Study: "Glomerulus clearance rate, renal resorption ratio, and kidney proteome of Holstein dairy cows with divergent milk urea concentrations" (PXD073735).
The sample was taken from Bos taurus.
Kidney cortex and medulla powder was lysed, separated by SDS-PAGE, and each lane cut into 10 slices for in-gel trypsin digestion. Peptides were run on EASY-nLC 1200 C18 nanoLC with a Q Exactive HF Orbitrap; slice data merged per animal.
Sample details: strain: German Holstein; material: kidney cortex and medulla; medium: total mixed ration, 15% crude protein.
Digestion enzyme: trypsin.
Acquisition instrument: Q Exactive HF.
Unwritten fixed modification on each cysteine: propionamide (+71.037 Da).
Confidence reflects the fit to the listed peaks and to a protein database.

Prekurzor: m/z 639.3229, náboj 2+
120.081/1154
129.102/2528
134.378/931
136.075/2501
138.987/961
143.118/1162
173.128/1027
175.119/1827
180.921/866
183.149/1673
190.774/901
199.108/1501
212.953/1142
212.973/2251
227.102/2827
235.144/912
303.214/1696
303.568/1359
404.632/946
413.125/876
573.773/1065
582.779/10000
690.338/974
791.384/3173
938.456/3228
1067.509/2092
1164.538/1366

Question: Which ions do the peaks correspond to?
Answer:
- y9^2, 582.779
- y7, 938.456
- y6, 791.384
- int(PE), 227.102
- y8, 1067.509
- y1, 175.119
- y2, 303.214
- a2, 183.149
- int(PE-CO), 199.108
- y9, 1164.538
- imm. F, 120.081
- y9-H2O^2, 573.773
- y5, 690.338

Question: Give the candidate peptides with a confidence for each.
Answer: LPEFTEEEKR - secure, 99%

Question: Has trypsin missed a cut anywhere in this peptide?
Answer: Yes: after K9 (1 in all).